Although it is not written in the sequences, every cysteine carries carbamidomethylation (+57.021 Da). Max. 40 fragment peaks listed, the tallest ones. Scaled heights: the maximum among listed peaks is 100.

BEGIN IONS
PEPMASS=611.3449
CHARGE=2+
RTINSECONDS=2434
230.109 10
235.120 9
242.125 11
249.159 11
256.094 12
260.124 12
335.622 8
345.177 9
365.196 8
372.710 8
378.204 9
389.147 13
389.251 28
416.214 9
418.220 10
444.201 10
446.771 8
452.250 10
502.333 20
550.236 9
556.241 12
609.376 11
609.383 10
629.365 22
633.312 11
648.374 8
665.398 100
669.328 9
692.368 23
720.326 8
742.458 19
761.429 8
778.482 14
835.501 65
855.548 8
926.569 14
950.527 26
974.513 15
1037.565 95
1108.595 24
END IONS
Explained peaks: 665.40 y5, 1037.57 y9, 835.50 y7, 389.25 y3, 950.53 y8, 1108.60 y10, 502.33 y4, 778.48 y6, 444.20 b5, 416.21 a5, 378.20 int YIT, 648.37 y5-NH3
Best hit: LASDGIYITLR
Estimated confidence: 0.99
Elemental formula: C55H92N14O17
Calculated monoisotopic mass: 1220.6765 Da

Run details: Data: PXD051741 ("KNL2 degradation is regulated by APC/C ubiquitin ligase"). The biological material was derived from Arabidopsis thaliana. The sample: extract: IgG bead affinity purification, in-gel tryptic digest. The protease here was trypsin. The measurements were made on maXis.